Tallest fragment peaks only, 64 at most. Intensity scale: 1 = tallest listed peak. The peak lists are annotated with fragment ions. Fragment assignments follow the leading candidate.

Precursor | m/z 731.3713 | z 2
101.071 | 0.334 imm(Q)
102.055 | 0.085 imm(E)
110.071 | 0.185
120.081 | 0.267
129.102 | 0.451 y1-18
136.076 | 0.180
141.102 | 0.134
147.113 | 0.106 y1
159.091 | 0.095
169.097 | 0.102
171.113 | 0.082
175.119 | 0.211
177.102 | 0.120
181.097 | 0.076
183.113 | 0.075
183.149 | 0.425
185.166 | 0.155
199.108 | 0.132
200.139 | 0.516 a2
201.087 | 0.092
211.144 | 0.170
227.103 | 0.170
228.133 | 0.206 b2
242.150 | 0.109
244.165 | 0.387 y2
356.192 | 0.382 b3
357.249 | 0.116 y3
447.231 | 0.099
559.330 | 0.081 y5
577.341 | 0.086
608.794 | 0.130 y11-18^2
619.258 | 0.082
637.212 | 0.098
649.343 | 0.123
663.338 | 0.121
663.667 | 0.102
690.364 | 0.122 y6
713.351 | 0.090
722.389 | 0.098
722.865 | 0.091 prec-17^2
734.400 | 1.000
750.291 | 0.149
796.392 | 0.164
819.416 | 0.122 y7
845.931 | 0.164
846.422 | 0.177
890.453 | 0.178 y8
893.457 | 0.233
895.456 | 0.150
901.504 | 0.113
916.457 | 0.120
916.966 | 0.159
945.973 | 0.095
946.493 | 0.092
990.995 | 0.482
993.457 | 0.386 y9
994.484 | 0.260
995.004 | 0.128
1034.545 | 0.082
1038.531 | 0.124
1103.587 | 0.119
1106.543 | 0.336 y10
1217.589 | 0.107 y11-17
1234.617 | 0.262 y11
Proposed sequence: NLQLCAEMAMLPK (confidence 0.99)
Mods: none
Molecular formula: C62H108N16O18S3
Intensity explained: 37%
Bonds covered: 10 of 12
Precursor neutral mass: 1460.728 Da

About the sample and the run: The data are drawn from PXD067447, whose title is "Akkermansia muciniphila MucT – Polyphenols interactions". The biological material was derived from Akkermansia muciniphila ATCC BAA-835. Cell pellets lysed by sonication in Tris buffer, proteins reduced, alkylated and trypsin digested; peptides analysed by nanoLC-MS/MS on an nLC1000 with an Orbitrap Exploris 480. Enzyme: trypsin. Data were collected with HCD fragmentation on Orbitrap Exploris 480.